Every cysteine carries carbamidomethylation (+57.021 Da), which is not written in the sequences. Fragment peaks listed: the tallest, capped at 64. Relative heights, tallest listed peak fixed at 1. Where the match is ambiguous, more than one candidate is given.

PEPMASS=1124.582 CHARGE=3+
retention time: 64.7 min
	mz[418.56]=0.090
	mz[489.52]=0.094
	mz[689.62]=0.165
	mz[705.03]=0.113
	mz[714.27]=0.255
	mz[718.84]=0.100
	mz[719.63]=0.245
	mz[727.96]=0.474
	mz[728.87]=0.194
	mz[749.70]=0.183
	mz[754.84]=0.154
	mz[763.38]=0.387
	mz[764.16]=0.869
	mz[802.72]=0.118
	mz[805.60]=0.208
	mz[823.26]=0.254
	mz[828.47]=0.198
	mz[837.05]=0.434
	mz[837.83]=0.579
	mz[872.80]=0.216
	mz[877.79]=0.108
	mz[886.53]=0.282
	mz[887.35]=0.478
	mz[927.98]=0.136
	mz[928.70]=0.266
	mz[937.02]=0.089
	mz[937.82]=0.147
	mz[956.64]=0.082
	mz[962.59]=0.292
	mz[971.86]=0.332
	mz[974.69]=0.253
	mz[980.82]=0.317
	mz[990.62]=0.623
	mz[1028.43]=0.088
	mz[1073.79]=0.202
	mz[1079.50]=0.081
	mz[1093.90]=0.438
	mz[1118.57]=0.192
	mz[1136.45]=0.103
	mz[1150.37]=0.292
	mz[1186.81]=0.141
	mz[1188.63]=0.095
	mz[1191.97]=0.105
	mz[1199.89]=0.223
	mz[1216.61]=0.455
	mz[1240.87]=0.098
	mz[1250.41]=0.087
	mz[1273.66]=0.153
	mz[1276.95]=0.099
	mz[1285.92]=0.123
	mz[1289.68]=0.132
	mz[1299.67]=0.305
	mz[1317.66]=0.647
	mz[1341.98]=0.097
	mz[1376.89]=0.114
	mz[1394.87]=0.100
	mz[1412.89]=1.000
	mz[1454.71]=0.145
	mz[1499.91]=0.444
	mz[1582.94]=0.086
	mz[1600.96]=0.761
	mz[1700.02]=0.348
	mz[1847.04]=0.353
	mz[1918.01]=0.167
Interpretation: NFTGRNDANPETHAFVTSPEIVTALSLAGTLK
Chance of being right: 0.99
Calculated monoisotopic mass: 3370.7157 Da | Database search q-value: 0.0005 | Protein: Aconitate hydratase, mitochondrial (ACO2, A0A6J0T4R1) | Position in protein: 477-508 | Protein's organism: Pogona vitticeps | Precursor neutral mass: 3370.724 Da | Residues whose order the peaks leave open: N1-N6, D7-N9, P10-E11, P19-E20, S26-K32
Fragment annotation: 689.62: y_7 | 719.63: y_21+++ | 727.96: b_13++ | 763.38: b_14++ | 837.05: b_15++ | 886.53: b_16++ | 927.98: b_17-H2O++ | 937.02: b_17++ | 956.64: y_10-H2O | 974.69: y_10 | 980.82: b_18++ | 990.62: b_9 | 1028.43: y_20++ | 1073.79: y_11 | 1093.90: b_20++ | 1150.37: b_21++ | 1186.81: y_12 | 1188.63: a_11 | 1191.97: y_23++ | 1199.89: b_22++ | 1216.61: b_11 | 1250.41: b_23++ | 1285.92: b_24++ | 1289.68: a_12 | 1299.67: b_12-H2O | 1317.66: b_12 | 1341.98: y_26++ | 1376.89: b_26-H2O++ | 1394.87: y_14-H2O | 1412.89: y_14 | 1454.71: b_13 | 1499.91: y_15 | 1582.94: y_16-H2O | 1600.96: y_16 | 1700.02: y_17 | 1847.04: y_18 | 1918.01: y_19

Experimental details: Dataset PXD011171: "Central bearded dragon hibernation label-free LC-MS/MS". The sample is from Pogona vitticeps. Tissue homogenized in RIPA buffer with protease inhibitors, trypsin digestion, nanoLC C18 60 min gradient, Orbitrap Fusion Lumos positive DDA, HCD with ion-trap MS2, label-free quantification, Mascot search. Proteolytic enzyme: trypsin. MS used: Orbitrap Fusion Lumos. Expect fragment mass errors of up to 0.5 m/z.